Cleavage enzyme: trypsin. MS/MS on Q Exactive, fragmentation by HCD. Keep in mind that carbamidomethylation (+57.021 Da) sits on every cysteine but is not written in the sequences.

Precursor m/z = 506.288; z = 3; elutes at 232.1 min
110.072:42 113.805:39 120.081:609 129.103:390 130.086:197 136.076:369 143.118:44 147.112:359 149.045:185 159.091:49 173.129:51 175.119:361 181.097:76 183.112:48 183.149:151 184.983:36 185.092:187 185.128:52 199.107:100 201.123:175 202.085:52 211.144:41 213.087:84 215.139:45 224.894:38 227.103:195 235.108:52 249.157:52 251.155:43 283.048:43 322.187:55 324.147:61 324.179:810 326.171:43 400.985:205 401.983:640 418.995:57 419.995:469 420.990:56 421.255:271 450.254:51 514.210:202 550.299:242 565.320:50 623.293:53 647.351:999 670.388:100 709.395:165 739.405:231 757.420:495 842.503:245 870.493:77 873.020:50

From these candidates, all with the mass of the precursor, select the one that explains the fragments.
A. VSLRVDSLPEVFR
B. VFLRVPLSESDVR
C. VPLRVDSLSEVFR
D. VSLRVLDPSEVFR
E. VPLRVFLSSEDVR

Answer A: VSLRVDSLPEVFR.

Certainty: near certain, 99%
Peaks accounted for:
  120.081 F immonium
  173.129 SL-CO internal
  175.119 y1
  183.112 SL-H2O internal
  183.149 LP-CO internal
  199.107 PE-CO internal
  201.123 SL internal
  211.144 LP internal
  227.103 PE internal
  322.187 y2
  324.179 y5++
  326.171 PEV internal
  421.255 y3
  550.299 y4
  647.351 y5
  670.388 b6
  709.395 y12++
  739.405 b7-H2O
  757.420 b7